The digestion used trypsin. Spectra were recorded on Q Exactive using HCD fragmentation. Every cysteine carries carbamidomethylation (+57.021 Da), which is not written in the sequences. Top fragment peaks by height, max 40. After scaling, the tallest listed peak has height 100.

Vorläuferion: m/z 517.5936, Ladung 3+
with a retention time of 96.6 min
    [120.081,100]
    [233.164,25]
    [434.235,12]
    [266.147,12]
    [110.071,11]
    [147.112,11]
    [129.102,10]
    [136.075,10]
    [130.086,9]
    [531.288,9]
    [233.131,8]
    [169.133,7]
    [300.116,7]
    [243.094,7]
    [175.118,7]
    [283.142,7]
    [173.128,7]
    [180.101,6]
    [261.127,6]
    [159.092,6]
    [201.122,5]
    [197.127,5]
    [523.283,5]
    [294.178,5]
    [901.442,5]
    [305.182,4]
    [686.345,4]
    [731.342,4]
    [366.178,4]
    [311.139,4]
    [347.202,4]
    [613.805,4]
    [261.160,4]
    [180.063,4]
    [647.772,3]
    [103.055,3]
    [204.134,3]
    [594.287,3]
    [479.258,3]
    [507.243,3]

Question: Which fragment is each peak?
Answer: 110.07 is imm. H, 120.08 is imm. F, 129.10 is y1-H2O, 130.09 is y1-NH3, 147.11 is y1, 233.13 is internal-LM(+15.99)-CO, 233.16 is a2, 261.13 is internal-LM(+15.99), 261.16 is b2, 294.18 is y2, 366.18 is y6++, 479.26 is y4, 507.24 is y9-NH3++, 594.29 is y5, 731.34 is y6, 901.44 is y8

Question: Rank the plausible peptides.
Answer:
1. FLM(+15.99)LEGLHDNAFK 0.99

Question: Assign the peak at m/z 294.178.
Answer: Assignment for m/z 294.178: y2, i.e. the last 2 residues (FK), charge 1+.

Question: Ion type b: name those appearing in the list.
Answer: b2.